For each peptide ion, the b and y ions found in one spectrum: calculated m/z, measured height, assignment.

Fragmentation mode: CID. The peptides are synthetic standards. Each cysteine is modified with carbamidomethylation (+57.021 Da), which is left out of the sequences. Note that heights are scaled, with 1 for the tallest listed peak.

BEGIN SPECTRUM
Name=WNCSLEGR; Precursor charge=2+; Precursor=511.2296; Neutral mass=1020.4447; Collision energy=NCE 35
#mass	relative abundance	ion
175.12	0.06	y1
232.14	0.36	y2
281.15	0.01	y5^2
301.13	0.24	b2
361.17	0.34	y6^2
361.18	0.34	y3
418.19	0.07	y7^2
461.16	0.14	b3
474.27	0.15	y4
548.19	0.04	b4
561.30	0.36	y5
661.28	0.06	b5
721.33	1.00	y6
790.32	0.08	b6
835.37	0.18	y7
847.34	0.06	b7
END SPECTRUM

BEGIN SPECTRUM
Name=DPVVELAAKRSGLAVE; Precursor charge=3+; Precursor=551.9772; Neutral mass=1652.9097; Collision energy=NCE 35
#mass	relative abundance	ion
213.09	0.04	b2
247.13	0.04	y2
312.16	0.12	b3
318.17	0.02	y3
366.21	0.01	y7^2
411.22	0.08	b4
430.25	0.01	y8^2
431.25	0.01	y4
462.26	0.01	b9^2
465.77	0.03	y9^2
488.27	0.02	y5
501.29	0.03	y10^2
540.27	0.29	b5
540.31	0.29	b10^2
557.83	0.01	y11^2
575.30	0.01	y6
612.34	0.01	b12^2
622.35	0.36	y12^2
653.35	0.07	b6
668.88	0.04	b13^2
671.89	0.35	y13^2
704.40	0.40	b14^2
721.42	0.51	y14^2
724.39	0.07	b7
731.40	0.01	y7
753.94	1.00	b15^2
769.95	0.01	y15^2
795.42	0.05	b8
859.50	0.01	y8
923.52	0.01	b9
930.54	0.01	y9
1001.57	0.01	y10
1079.62	0.01	b10
1114.66	0.01	y11
1166.65	0.01	b11
END SPECTRUM

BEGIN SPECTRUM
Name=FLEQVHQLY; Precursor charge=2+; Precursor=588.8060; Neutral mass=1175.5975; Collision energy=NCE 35
#mass	relative abundance	ion
182.08	0.13	y1
261.16	0.26	b2
295.17	0.06	y2
330.18	0.01	y5^2
390.20	0.11	b3
394.21	0.01	y6^2
423.22	0.06	y3
441.73	0.14	b7^2
458.73	0.07	y7^2
498.27	1.00	b8^2
515.27	0.03	y8^2
518.26	0.11	b4
560.28	0.43	y4
617.33	0.17	b5
659.35	0.18	y5
754.39	0.11	b6
787.41	0.25	y6
882.45	0.20	b7
916.45	0.80	y7
995.53	0.67	b8
1029.54	0.04	y8
END SPECTRUM

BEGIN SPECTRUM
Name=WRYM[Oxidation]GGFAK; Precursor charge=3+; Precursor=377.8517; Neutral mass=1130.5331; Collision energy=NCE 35
#mass	relative abundance	ion
147.11	0.15	y1
172.10	0.01	b2^2
183.11	0.02	y3^2
211.62	0.02	y4^2
218.15	0.04	y2
240.13	0.05	y5^2
253.63	0.02	b3^2
313.65	0.04	y6^2
327.15	0.23	b4^2
343.19	0.22	b2
355.66	0.06	b5^2
365.22	0.13	y3
384.17	0.01	b6^2
395.18	0.48	y7^2
422.24	0.10	y4
457.70	0.04	b7^2
473.23	1.00	y8^2
479.26	0.75	y5
506.25	0.05	b3
626.30	0.05	y6
653.29	0.01	b4
710.31	0.01	b5
767.33	0.01	b6
789.36	0.02	y7
914.40	0.01	b7
END SPECTRUM

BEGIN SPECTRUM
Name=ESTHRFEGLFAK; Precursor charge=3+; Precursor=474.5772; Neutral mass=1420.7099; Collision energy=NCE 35
#mass	relative abundance	ion
147.11	0.11	y1
183.11	0.01	y3^2
217.08	0.03	b2
218.15	0.05	y2
228.10	0.01	b4^2
268.17	0.01	y5^2
306.15	0.03	b5^2
318.13	0.02	b3
332.69	0.03	y6^2
365.22	0.07	y3
379.68	0.07	b6^2
406.22	0.07	y7^2
444.20	0.15	b7^2
455.19	0.08	b4
484.27	1.00	y8^2
529.26	0.10	b9^2
535.32	0.36	y5
552.80	0.49	y9^2
602.79	0.09	b10^2
603.32	0.67	y10^2
611.29	0.04	b5
638.31	0.52	b11^2
646.84	0.27	y11^2
664.37	0.11	y6
758.36	0.01	b6
811.43	0.10	y7
887.40	0.01	b7
944.42	0.01	b8
1057.51	0.01	b9
1104.59	0.01	y9
END SPECTRUM

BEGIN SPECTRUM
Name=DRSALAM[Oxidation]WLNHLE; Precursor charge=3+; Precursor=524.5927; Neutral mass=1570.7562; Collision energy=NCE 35
#mass	relative abundance	ion
148.06	0.01	y1
180.09	0.01	b3^2
199.61	0.01	y3^2
215.61	0.01	b4^2
261.14	0.05	y2
272.14	0.03	b2
272.15	0.03	b5^2
307.67	0.07	b6^2
359.17	0.01	b3
398.20	0.23	y3
406.21	0.41	y6^2
430.20	0.04	b4
512.25	1.00	y4
515.24	0.10	y8^2
530.77	0.40	b9^2
543.29	0.20	b5
571.79	0.04	y9^2
587.79	0.09	b10^2
607.31	0.02	y10^2
614.33	0.51	b6
625.33	0.66	y5
656.32	0.35	b11^2
712.86	0.55	b12^2
761.36	0.45	b7
811.41	0.81	y6
947.44	0.18	b8
958.45	0.04	y7
1029.48	0.01	y8
1060.52	0.01	b9
1174.57	0.01	b10
1311.63	0.01	b11
END SPECTRUM